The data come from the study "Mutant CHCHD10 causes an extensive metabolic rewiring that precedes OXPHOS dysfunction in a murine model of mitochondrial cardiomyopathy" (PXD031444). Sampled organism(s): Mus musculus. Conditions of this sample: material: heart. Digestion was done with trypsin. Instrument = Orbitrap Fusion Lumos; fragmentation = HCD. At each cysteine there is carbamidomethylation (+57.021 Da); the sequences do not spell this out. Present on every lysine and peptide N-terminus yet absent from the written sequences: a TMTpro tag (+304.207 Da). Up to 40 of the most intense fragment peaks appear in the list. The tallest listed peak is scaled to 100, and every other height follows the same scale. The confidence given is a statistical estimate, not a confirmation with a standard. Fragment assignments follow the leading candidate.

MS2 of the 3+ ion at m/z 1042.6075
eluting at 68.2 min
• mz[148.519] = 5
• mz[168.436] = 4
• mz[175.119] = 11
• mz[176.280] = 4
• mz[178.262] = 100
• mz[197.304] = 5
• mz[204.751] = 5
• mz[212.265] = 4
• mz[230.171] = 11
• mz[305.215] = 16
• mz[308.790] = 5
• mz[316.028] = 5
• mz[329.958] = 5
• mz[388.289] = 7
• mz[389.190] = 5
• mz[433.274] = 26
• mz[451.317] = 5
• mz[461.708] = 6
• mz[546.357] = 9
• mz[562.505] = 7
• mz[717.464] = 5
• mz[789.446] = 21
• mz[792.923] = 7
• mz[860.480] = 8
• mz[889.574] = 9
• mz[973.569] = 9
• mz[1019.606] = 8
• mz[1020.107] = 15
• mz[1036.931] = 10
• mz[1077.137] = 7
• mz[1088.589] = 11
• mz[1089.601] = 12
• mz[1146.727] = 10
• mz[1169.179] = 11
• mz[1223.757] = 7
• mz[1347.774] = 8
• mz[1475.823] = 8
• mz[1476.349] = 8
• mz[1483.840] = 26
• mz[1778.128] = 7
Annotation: y1 = 175.119, cleaved tag = 305.215, b1 = 433.274, b2 = 546.357, b4 = 789.446, b5 = 860.480, y10^2 = 889.574, b6 = 973.569, y12^2 = 1019.606, y12^2 isotope = 1020.107, precursor-17^3 = 1036.931, y13^2 = 1077.137, b7 = 1088.589, b7 isotope = 1089.601, y7 = 1146.727, y15^2 = 1169.179, b18^2 = 1476.349, y10 = 1778.128
Proposed peptides:
- QIQDAIDMEKAQQALVQKR (0.99)
Modifications: only the fixed ones
Bonds covered: 9 of 18
Species: Mus musculus
Observed mass: 3124.801 Da
Residues whose order the peaks leave open: Q3-D4, M8-E9, K10-Q12, Q13-K18